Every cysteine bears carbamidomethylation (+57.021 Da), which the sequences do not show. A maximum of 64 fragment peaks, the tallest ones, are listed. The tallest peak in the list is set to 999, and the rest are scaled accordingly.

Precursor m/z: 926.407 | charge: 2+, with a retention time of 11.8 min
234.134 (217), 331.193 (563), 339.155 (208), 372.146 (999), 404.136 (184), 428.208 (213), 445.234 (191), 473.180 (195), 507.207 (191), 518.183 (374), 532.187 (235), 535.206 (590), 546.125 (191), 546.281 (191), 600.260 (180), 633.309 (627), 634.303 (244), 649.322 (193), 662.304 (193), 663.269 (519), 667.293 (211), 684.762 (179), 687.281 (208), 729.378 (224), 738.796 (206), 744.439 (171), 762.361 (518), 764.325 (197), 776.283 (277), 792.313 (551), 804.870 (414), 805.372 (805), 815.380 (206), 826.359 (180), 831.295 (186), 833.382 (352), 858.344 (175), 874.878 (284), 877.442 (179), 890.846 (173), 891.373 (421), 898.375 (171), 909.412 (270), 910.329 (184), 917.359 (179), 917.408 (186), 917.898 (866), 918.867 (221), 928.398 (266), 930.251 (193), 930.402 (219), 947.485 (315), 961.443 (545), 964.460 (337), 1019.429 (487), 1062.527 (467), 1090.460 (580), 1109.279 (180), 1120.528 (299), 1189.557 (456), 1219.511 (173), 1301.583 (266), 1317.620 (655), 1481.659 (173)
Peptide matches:
* DQQYQEVQAESTNPSK: confident, 99%
PTMs: none; Calculated mass: 1850.8282 Da; Matched intensity: 53%; Backbone bonds with an ion: 12 of 15; Precursor neutral mass: 1850.799 Da
Fragment matches: {"y3": 331.19, "y4": 445.23, "y5": 546.28, "y6": 633.31, "y7": 762.36, "y8": 833.38, "y9": 961.44, "y11": 1189.56, "y12": 1317.62, "y14 2+": 804.87, "b3": 372.15, "b4": 535.21, "b5": 663.27, "b6": 792.31, "b7": 891.37, "b8": 1019.43, "b9": 1090.46, "b10": 1219.51, "y4-NH3": 428.21, "y8-H2O": 815.38, "b4-NH3": 518.18, "parent-H2O 2+": 917.41, "parent-NH3 2+": 917.90}

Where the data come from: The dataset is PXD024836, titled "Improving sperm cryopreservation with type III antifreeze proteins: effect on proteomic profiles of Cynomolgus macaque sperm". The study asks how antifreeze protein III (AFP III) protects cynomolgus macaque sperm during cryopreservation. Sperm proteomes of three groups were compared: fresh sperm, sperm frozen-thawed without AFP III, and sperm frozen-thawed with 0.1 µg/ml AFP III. Sample details: organism: Macaca fascicularis; material: sperm. The protease used was trypsin. The measurements were made on timsTOF Pro.